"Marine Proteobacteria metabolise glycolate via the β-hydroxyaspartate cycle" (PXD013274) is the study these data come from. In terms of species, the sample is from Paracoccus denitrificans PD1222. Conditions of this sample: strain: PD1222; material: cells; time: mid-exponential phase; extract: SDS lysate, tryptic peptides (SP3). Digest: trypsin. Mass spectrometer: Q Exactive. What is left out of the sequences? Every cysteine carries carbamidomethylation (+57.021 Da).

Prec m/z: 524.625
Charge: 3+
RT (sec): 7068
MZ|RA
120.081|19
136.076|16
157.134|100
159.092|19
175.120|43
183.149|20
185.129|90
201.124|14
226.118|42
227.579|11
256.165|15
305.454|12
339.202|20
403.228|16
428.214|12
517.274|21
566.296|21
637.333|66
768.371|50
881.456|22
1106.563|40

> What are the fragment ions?
- 175.120: y1 +R
- 403.228: y3 +VE
- 566.296: y4 +Y
- 637.333: y5 +A
- 768.371: y6 +M
- 881.456: y7 +L
- 1106.563: y9 +PQ
- 185.129: b2 +AL
- 256.165: b3 +A
- 157.134: a2
- 226.118: internal PQ
- 339.202: internal LPQ
- 136.076: immonium Y

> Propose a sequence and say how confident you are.
- ALAPLPQLMAYVER	99%

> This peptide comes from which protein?
Ribosomal RNA small subunit methyltransferase G (rsmG, A1AXX8), residues 127 to 140.